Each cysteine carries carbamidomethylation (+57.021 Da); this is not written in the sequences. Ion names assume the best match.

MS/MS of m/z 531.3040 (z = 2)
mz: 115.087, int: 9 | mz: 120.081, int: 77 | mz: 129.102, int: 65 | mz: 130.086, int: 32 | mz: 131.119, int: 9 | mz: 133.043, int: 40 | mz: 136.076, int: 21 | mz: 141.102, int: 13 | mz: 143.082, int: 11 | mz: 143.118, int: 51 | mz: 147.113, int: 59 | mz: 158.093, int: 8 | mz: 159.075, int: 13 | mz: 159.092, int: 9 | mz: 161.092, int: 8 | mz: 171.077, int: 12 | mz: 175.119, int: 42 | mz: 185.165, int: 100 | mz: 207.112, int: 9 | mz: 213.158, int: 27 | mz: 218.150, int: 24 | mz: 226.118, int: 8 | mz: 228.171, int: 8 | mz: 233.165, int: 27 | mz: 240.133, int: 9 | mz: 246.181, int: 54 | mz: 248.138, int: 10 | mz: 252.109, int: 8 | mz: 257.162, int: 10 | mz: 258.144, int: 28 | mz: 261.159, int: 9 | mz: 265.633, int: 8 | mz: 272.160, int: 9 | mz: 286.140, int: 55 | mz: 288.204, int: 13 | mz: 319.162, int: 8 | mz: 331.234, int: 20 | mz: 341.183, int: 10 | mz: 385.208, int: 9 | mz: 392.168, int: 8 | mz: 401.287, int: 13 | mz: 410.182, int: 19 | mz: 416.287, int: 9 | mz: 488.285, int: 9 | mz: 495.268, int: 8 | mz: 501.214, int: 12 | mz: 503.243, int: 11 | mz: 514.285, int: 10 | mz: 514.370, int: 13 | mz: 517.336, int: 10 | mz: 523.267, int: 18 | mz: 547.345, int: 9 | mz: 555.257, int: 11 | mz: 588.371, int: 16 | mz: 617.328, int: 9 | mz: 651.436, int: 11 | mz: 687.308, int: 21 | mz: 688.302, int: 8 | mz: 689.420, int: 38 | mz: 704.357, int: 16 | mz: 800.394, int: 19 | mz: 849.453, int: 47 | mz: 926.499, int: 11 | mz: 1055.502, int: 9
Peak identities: 147.113 = y1; 218.150 = y2; 331.234 = y3; 517.336 = y5; 588.371 = y6; 689.420 = y7; 849.453 = y8; 213.158 = b2; 129.102 = y1-H2O; 130.086 = y1-NH3; 185.165 = a2; 240.133 = int(ASV-H2O); 258.144 = int(ASV); 133.043 = imm C(cam)
Candidates, best first:
1. VLCTASVLAK (confident)
PTMs: only the fixed ones; Elemental formula: C46H84N12O14S; Calculated monoisotopic mass: 1060.5951 Da; Matched intensity: 39%; Source protein: Ribonuclease PH (rph, Q1LQ38); Position in protein: 37-46; Protein's organism: Cupriavidus metallidurans
Probable second peptide in the scan: GGHSAIVSTSGNEDCHIILR [z=4] - 175.119 = y1; 252.109 = b3; 288.204 = y2; 401.287 = y3; 410.182 = b5; 514.370 = y4

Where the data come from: The sample analysed here came from Cupriavidus metallidurans CH34. Sample conditions: medium: Tris-buffered mineral salt medium with sodium gluconate. Digest: trypsin. Note that the data were acquired on Orbitrap Exploris 480 with HCD fragmentation.